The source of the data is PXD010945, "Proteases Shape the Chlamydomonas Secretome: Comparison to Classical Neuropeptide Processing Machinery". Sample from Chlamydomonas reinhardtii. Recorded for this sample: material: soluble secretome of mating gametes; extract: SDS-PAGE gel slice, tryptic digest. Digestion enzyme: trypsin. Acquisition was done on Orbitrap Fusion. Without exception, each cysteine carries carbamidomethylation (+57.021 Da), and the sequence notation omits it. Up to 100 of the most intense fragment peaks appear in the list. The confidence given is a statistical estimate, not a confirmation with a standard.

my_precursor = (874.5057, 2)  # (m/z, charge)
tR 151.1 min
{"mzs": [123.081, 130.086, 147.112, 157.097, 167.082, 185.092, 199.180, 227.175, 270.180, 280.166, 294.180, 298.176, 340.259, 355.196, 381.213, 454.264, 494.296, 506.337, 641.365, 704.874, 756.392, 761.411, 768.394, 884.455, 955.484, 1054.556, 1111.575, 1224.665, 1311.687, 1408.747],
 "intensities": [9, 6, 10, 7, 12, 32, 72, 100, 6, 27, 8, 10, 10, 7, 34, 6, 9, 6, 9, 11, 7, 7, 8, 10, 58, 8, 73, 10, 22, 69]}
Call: LLLPSIGVAQDFISFK
P(correct): 99%
Mods: none; Formula: C84H134N18O22; Theoretical neutral mass: 1746.9920 Da; Mass error: +2.8 ppm; Observed mass: 1746.997 Da; Order taken from the database: none
Peak annotations: 130.09: y1-NH3 | 147.11: y1 | 157.10: internal-GV | 167.08: internal-PS-H2O | 185.09: internal-PS | 199.18: a2 | 227.18: b2 | 270.18: internal-IGV | 280.17: internal-LPS-H2O | 294.18: y2 | 298.18: internal-LPS | 340.26: b3 | 355.20: internal-PSIG | 381.21: y3 | 454.26: internal-PSIGV | 494.30: y4 | 506.34: b5-H2O | 641.37: y5 | 704.87: y13²⁺ | 756.39: y6 | 761.41: y14²⁺ | 884.46: y7 | 955.48: y8 | 1054.56: y9 | 1111.58: y10 | 1224.67: y11 | 1311.69: y12 | 1408.75: y13